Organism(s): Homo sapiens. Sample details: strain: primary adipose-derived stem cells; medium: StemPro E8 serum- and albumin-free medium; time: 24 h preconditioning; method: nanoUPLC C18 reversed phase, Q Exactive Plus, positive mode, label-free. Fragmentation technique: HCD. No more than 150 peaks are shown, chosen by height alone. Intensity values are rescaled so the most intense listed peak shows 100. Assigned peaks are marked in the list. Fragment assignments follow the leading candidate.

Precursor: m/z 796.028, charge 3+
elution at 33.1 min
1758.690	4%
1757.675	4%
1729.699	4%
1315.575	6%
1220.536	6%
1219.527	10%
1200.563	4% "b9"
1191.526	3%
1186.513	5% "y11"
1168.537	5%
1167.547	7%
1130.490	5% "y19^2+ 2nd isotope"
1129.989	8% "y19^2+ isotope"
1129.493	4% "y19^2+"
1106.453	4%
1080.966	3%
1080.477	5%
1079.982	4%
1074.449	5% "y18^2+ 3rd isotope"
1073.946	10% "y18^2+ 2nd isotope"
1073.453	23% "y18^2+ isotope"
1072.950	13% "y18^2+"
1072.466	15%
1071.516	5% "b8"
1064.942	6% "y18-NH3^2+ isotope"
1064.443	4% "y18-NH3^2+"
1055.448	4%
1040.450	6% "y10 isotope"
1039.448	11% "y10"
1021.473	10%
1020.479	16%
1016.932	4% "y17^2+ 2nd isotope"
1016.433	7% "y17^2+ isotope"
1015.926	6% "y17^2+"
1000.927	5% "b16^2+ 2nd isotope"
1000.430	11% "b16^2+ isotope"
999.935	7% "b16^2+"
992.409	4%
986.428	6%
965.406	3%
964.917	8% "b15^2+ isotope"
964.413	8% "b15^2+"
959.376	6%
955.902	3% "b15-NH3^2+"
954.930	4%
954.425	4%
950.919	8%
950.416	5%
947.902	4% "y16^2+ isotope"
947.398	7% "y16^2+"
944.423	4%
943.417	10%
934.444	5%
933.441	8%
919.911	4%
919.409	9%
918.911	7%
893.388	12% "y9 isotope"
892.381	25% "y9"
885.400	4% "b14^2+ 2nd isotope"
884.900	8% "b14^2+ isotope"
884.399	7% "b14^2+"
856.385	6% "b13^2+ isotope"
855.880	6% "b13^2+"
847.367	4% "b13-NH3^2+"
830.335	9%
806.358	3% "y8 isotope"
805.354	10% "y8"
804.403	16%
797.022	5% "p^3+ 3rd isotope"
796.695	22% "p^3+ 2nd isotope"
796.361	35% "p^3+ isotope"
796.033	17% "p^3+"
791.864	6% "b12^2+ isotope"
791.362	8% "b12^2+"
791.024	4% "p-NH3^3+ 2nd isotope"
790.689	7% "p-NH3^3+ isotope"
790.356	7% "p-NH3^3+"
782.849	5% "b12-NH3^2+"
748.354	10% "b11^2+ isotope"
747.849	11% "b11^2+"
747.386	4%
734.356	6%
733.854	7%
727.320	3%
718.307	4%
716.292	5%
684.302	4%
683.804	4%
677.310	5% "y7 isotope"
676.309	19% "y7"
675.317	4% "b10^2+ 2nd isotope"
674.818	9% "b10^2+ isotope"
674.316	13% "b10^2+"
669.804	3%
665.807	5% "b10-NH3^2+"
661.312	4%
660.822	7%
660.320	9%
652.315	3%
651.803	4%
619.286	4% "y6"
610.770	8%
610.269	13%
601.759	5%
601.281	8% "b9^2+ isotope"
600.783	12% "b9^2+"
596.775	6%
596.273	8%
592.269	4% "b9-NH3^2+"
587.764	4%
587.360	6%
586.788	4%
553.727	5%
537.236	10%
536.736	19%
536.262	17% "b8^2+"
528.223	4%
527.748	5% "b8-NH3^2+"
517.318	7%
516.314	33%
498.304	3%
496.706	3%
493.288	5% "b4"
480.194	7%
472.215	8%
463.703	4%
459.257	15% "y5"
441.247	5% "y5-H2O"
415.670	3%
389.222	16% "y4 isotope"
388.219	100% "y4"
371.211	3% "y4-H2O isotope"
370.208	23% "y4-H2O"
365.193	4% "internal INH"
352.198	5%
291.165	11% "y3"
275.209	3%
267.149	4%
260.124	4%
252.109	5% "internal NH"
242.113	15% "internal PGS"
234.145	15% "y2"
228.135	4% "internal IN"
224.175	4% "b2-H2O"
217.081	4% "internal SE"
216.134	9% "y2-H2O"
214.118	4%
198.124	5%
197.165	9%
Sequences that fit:
- KINHC[+57.0215]RFDEFFSEGC[+57.0215]APGSK (confidence 99%)
Modified residues: carbamidomethylation on C5 and carbamidomethylation on C15
Molecular formula: C103H152N30O32S2
Calculated mass: 2385.0630 Da
Backbone bonds with an ion: 15 of 19
Species: Homo sapiens